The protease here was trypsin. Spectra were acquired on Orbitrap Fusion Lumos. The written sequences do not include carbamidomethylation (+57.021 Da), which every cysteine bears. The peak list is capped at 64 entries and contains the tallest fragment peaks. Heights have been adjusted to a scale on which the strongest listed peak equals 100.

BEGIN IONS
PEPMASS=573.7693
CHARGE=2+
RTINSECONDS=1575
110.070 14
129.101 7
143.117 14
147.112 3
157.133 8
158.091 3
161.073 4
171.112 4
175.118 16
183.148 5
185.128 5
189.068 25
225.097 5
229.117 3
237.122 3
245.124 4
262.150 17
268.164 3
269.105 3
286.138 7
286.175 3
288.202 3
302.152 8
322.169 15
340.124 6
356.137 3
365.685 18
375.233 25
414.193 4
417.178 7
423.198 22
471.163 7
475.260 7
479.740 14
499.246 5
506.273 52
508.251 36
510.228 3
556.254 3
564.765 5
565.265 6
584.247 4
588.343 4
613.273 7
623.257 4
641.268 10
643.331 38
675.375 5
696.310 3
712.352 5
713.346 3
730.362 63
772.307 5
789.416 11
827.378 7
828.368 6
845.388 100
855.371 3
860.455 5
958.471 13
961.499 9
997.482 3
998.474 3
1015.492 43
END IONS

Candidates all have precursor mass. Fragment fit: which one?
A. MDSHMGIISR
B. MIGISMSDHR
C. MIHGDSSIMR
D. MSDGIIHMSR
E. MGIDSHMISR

Option: E; peptide: MGIDSHMISR. Matched b and y ions: 7 for A, 6 for B, 5 for C, 6 for D and 19 for E.

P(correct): 99%
Interpreted peaks:
- y1, 175.12
- y2, 262.15
- y3, 375.23
- y4, 506.27
- y5, 643.33
- y5++, 322.17
- y6, 730.36
- y6++, 365.69
- y7, 845.39
- y7++, 423.20
- y8, 958.47
- y8++, 479.74
- y9, 1015.49
- y9++, 508.25
- b2, 189.07
- b3, 302.15
- b4, 417.18
- b6, 641.27
- b7, 772.31
- y1-NH3, 158.09
- y2-NH3, 245.12
- y6-H2O, 712.35
- y7-H2O, 827.38
- y7-NH3, 828.37
- y7-H2O++, 414.19
- y9-H2O, 997.48
- y9-NH3, 998.47
- y9-H2O++, 499.25
- b6-H2O, 623.26
- a2, 161.07
- a6, 613.27
- parent-H2O++, 564.77
- int GI-CO, 143.12
- int GI, 171.11
- int SH, 225.10
- int ID, 229.12
- int HM, 269.11
- int GID, 286.14
- int DSH, 340.12
- int SHM, 356.14
- int DSHM, 471.16
- imm. H, 110.07
- parent-H2O++ isotope, 565.27
Likely also present: ALTANSISVNR [z=2] - b2 185.13, b3 286.18, y4 475.26, y5 588.34, y6 675.38, y7 789.42, y8 860.46, y9 961.50